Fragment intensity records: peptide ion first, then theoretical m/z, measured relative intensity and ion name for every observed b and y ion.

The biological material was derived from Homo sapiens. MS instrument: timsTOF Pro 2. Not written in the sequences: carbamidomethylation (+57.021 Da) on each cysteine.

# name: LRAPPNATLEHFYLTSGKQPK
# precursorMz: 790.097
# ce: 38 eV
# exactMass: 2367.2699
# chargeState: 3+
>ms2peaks
244.166 41% <y2> / 411.235 90% <b8^2> / 532.298 48% <b10^2> / 557.341 44% <y5> / 600.828 52% <b11^2> / 644.373 43% <y6> / 653.351 93% <y11^2> / 674.362 88% <b12^2> /
717.872 100% <y12^2> / 745.420 56% <y7> / 774.414 9% <y13^2> / 812.436 76% <b14^2> / 821.463 50% <b8> / 858.504 48% <y8> / 862.960 57% <b15^2> / 934.547 52% <b9> /
934.986 48% <b17^2> / 999.034 50% <b18^2> / 1014.531 44% <y18^2> / 1021.568 49% <y9> / 1050.050 57% <y19^2> / 1063.063 77% <b19^2> / 1063.589 66% <b10> / 1168.636 43% <y10> /
1305.695 40% <y11>

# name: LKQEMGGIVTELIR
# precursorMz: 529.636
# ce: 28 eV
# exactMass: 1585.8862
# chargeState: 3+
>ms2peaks
401.287 27% <y3> / 499.287 20% <b4> / 529.289 34% <b10^2> / 530.330 44% <y4> / 631.377 79% <y5> / 687.349 30% <b6> / 730.446 12% <y6> / 737.408 33% <y13^2> /
744.371 53% <b7> / 843.530 27% <y7> / 857.455 100% <b8> / 900.551 16% <y8> / 956.523 26% <b9> / 957.573 23% <y9>

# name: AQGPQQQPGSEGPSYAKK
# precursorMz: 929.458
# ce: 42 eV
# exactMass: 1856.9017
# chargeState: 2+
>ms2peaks
509.308 46% <y4> / 610.294 100% <b6> / 693.393 75% <y6> / 738.353 90% <b7> / 750.414 36% <y7> / 892.427 71% <b9> / 1023.511 90% <y10> / 1108.502 75% <b11> /
1120.563 74% <y11> / 1165.523 88% <b12>

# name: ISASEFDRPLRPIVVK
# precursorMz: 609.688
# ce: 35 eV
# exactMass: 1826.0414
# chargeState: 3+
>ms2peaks
539.366 36% <y9^2> / 670.414 66% <y11^2> / 734.935 44% <y12^2> / 778.451 51% <y13^2> / 791.441 23% <b14^2> / 813.970 100% <y14^2> / 857.486 88% <y15^2> / 921.624 38% <y8>

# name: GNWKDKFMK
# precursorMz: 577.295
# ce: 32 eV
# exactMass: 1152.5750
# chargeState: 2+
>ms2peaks
278.153 72% <y2> / 425.222 100% <y3> / 553.317 59% <y4> / 601.273 67% <b5> / 668.344 98% <y5> / 729.368 76% <b6> / 796.439 34% <y6> / 876.436 45% <b7> /
982.518 50% <y7> / 1007.477 33% <b8>

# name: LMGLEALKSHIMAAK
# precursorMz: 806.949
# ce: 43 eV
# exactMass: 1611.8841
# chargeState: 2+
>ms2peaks
289.187 51% <y3> / 302.153 71% <b3> / 415.237 51% <b4> / 420.228 47% <y4> / 533.312 34% <y5> / 544.280 60% <b5> / 615.317 42% <b6> / 670.370 70% <y6> /
728.401 26% <b7> / 757.403 100% <y7> / 856.496 47% <b8> / 885.497 47% <y8> / 998.582 76% <y9> / 1069.619 36% <y10> / 1080.587 47% <b10> / 1193.671 39% <b11> /
1198.661 33% <y11> / 1324.712 16% <b12> / 1368.767 54% <y13> / 1395.749 40% <b13>

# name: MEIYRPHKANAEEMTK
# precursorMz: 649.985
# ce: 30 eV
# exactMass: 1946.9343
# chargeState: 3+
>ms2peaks
374.174 78% <b3> / 511.253 64% <y9^2> / 528.276 100% <b8^2> / 563.795 58% <b9^2> / 637.286 36% <y5> / 656.335 65% <b11^2> / 708.323 71% <y6> / 720.856 68% <b12^2> /
787.891 69% <y13^2> / 822.366 24% <y7> / 844.433 59% <y14^2> / 850.898 94% <b14^2> / 893.403 85% <y8> / 927.451 60% <b7> / 1055.546 36% <b8>

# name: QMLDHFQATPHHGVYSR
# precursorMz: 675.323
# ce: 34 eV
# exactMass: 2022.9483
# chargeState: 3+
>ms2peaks
359.685 36% <y6^2> / 425.214 40% <y3> / 428.215 100% <y7^2> / 476.741 53% <y8^2> / 524.283 26% <y4> / 581.304 20% <y5> / 653.804 37% <b11^2> / 700.347 48% <y12^2> /
718.363 31% <y6> / 855.422 22% <y7> / 952.475 19% <y8> / 1072.488 34% <b9> / 1124.560 11% <y10> / 1306.600 46% <b11>

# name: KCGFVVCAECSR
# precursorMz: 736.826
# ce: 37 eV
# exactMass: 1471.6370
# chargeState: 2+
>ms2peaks
346.154 34% <b3> / 493.223 42% <b4> / 592.291 100% <b5> / 622.261 46% <y5> / 691.360 59% <b6> / 782.292 40% <y6> / 881.360 76% <y7> / 980.429 53% <y8> /
1184.519 31% <y10> / 1298.533 12% <b11> / 1344.549 41% <y11>

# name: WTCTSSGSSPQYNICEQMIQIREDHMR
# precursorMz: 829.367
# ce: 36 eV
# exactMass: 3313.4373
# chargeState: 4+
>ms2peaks
443.218 23% <y3> / 448.165 53% <b3> / 542.769 61% <y8^2> / 549.213 33% <b4> / 599.311 81% <y9^2> / 636.245 72% <b5> / 664.832 63% <y10^2> / 723.277 36% <b6> /
728.861 72% <y11^2> / 780.298 15% <b7> / 793.382 63% <y12^2> / 867.330 47% <b8> / 873.398 100% <y13^2> / 929.940 52% <y14^2> / 954.362 42% <b9> / 986.961 65% <y15^2> /
1068.493 43% <y16^2> / 1084.532 40% <y8> / 1132.522 43% <y17^2> / 1179.474 24% <b11> / 1181.048 96% <y18^2> / 1342.537 5% <b12> / 1456.580 27% <b13>

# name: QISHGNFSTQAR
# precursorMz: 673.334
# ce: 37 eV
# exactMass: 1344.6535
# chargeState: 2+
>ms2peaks
562.294 97% <y5> / 709.363 57% <y6> / 823.406 97% <y7> / 871.406 15% <b8> / 880.427 100% <y8> / 1017.486 96% <y9> / 1104.518 54% <y10> / 1171.549 50% <b11>

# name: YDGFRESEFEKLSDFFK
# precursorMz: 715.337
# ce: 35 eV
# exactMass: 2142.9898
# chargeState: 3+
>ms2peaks
279.098 73% <b2> / 441.250 68% <y3> / 507.269 92% <y8^2> / 556.277 83% <y4> / 566.241 88% <b9^2> / 580.803 98% <y9^2> / 639.289 99% <b5> / 643.309 63% <y5> /
645.324 64% <y10^2> / 688.840 85% <y11^2> / 751.352 77% <b12^2> / 756.393 84% <y6> / 794.868 95% <b13^2> / 852.381 89% <b14^2> / 855.363 47% <b7> / 884.488 100% <y7> /
925.915 91% <b15^2> / 933.457 86% <y15^2> / 984.406 39% <b8> / 990.971 36% <y16^2> / 999.449 53% <b16^2> / 1013.530 79% <y8> / 1131.474 64% <b9> / 1260.517 71% <b10> /
1501.696 62% <b12>